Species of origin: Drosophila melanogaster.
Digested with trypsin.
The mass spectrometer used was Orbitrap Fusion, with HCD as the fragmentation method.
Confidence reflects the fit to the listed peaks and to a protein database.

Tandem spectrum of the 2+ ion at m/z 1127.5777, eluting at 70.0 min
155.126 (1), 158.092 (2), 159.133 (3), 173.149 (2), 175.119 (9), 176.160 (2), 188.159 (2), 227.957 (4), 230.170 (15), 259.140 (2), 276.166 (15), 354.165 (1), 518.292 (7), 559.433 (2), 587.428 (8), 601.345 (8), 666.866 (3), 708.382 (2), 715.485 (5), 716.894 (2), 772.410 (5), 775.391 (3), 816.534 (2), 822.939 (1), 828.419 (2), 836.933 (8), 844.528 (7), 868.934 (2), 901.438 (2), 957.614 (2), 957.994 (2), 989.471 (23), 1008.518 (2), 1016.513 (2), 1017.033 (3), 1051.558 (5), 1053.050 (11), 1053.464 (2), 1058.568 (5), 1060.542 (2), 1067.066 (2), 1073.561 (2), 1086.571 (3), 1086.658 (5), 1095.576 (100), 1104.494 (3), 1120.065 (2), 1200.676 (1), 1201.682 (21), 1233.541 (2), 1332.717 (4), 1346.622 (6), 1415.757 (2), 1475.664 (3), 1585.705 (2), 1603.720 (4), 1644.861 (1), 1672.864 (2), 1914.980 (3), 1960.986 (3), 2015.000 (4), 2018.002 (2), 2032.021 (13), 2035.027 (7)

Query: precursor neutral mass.
Evaluating 2 × (m/z − 1.00728) gives 2253.141 Da.

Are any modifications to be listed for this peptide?
Yes, the peptide is modified: a TMT 6/10/11-plex tag on the N-terminus, a TMT 6/10/11-plex tag on K1 and oxidation on M8.

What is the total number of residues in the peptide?
It contains 14 residues.

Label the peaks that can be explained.
* 175.119 = y1
* 276.166 = y2
* 518.292 = y4
* 775.391 = y6
* 1053.464 = y8
* 587.428 = b1
* 715.485 = b2
* 844.528 = b3
* 957.614 = b4
* 1086.658 = b5
* 1201.682 = b6
* 1332.717 = b7
* 666.866 = b7++
* 868.934 = b10++
* 158.092 = y1-NH3
* 259.140 = y2-NH3
* 989.471 = y8-CH4SO
* 1104.494 = y9-CH4SO
* 1233.541 = y10-CH4SO
* 1346.622 = y11-CH4SO
* 1475.664 = y12-CH4SO
* 1603.720 = y13-CH4SO
* 1415.757 = b8-CH4SO
* 1672.864 = b10-CH4SO
* 1914.980 = b12-CH4SO
* 1960.986 = b12-H2O
* 559.433 = a1
* 816.534 = a3
* 1095.576 = precursor-CH4SO++
* 230.170 = tag ion

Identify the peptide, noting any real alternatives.
- (tmt)-K(tmt)QELEDMM(ox)QELETR | near certain, 98%

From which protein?
Myosin heavy chain, non-muscle (zip, Q99323), residues 1001 to 1014; number of other genes with the same peptide: 1.